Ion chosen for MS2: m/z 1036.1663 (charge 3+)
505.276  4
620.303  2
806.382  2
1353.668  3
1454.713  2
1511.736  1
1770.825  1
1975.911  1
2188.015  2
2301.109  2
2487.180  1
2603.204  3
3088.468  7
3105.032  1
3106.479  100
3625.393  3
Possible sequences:
1. AISFHNIHNTFATGGSDGFVNIWDPFNK (90%)
Formula: C143H200N38O41
Intensity explained: 89%
Source protein: Mitotic checkpoint protein BUB3 (Bub3, Q9WVA3)
Species: Mus musculus
Neutral mass: 3105.477 Da
Specificity: one end was not made by the enzyme
Order not fixed by the main ion series: A1-A12, G15-D17, G18-N21, P25-K28
Matched peaks:
* 505.276 = y4
* 620.303 = y5
* 806.382 = y6
* 1353.668 = b12
* 1454.713 = b13
* 1511.736 = b14
* 1770.825 = b17
* 2188.015 = b21
* 2301.109 = b22
* 2487.180 = b23
* 3106.479 = precursor

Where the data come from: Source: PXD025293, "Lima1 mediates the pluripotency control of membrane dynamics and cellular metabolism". Sample from Mus musculus. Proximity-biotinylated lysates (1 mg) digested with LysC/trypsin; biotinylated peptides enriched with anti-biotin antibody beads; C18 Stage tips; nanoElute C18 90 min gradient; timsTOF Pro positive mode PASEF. Conditions of this sample: treatment: proximity-dependent biotinylation of Lima1 interactors; extract: anti-biotin antibody enrichment of biotinylated peptides. Proteolytic enzyme: trypsin. Instrument = timsTOF Pro. Processing: isotope clusters collapsed and converted to charge 1; other peaks left as measured.